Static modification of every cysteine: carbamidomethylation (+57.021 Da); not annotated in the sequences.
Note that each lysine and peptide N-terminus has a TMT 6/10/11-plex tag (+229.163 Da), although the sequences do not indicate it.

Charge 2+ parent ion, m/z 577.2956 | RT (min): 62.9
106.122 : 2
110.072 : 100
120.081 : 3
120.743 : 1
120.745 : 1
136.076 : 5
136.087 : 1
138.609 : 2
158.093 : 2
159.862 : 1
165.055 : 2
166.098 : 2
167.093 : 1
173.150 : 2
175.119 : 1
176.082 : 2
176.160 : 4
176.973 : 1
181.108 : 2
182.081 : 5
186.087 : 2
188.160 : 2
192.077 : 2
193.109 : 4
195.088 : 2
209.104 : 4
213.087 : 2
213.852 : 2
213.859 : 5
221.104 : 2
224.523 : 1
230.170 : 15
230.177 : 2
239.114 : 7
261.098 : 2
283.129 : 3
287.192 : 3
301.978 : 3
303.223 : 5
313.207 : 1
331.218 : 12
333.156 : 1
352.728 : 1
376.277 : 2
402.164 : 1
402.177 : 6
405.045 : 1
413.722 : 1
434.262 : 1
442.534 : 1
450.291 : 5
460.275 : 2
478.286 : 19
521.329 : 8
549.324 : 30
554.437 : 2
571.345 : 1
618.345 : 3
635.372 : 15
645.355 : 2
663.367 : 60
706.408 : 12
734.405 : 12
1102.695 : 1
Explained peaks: y1 = 182.08, y2 = 283.13, b1 = 331.22, b2 = 478.29, b3 = 549.32, b4 = 663.37, b5 = 734.41, y3-H2O = 402.18, b2-H2O = 460.28, b4-H2O = 645.36, a1 = 303.22, a2 = 450.29, a3 = 521.33, a4 = 635.37, a5 = 706.41, internal-AN-CO = 158.09, internal-AH-CO = 181.11, internal-AN = 186.09, internal-AH = 209.10, internal-HT-H2O = 221.10, internal-HT = 239.11, internal-FAN = 333.16, imm H = 110.07, imm F = 120.08, imm Y = 136.08, intact tag = 230.17
Proposed peptide: TFANAHTY 99%
Mods: only the fixed ones
Mass error: -0.0 ppm
Matched intensity: 83%
Bonds covered: 7 of 7
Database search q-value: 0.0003
Observed mass: 1152.577 Da
Residues whose order the peaks leave open: none

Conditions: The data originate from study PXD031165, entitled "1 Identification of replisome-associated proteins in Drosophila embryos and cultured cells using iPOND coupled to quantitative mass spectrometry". Organism: Drosophila melanogaster. Sample details: material: whole embryos; time: 3-5 h after egg laying (post-MZT); extract: iPOND streptavidin pull-down of EdU-labelled nascent chromatin; multiplexed conditions: EdU pulse and thymidine chase replicates. Proteolytic enzyme: trypsin. The fragments were produced by HCD.